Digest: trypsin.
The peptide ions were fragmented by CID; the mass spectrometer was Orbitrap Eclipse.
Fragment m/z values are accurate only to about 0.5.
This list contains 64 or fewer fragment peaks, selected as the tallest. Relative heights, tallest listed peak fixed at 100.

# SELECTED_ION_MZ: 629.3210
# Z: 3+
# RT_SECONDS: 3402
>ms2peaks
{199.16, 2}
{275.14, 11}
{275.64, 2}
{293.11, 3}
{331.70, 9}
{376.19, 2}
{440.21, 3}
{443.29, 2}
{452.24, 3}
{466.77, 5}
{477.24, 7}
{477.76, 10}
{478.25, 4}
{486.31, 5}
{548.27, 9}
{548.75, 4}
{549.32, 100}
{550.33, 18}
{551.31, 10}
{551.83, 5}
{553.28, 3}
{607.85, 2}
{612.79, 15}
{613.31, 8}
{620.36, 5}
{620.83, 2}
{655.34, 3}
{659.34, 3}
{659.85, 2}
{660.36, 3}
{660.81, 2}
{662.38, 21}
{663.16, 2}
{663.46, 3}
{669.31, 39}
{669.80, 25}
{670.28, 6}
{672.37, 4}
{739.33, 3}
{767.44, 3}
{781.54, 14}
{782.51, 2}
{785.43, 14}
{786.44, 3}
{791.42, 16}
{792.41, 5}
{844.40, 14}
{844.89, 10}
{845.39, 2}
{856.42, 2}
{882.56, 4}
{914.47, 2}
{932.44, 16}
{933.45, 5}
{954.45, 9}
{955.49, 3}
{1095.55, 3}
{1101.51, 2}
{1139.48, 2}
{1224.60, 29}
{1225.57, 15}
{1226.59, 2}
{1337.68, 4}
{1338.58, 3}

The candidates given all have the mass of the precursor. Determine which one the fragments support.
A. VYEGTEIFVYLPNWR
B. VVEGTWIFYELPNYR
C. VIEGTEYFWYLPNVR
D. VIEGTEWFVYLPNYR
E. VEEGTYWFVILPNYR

Option B. Matched b and y ions: 4 for A, 20 for B, 2 for C, 7 for D and 7 for E.

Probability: 99%
Assigned peaks: 199.16 is b2; 275.14 is y4 2+; 331.70 is y5 2+; 452.24 is y3; 466.77 is b8 2+; 477.76 is y7 2+; 486.31 is b5; 548.27 is b9 2+; 549.32 is y4; 550.33 is y4 isotope; 612.79 is b10 2+; 660.36 is b11-H2O 2+; 662.38 is y5; 669.31 is b11 2+; 672.37 is b6; 767.44 is b7-H2O; 785.43 is b7; 786.44 is b7 isotope; 791.42 is y6; 792.41 is y6 isotope; 844.40 is y13 2+; 856.42 is b14 2+; 914.47 is b8-H2O; 932.44 is b8; 933.45 is b8 isotope; 954.45 is y7; 955.49 is y7 isotope; 1095.55 is b9; 1101.51 is y8; 1224.60 is b10; 1225.57 is b10 isotope; 1337.68 is b11; 1338.58 is b11 isotope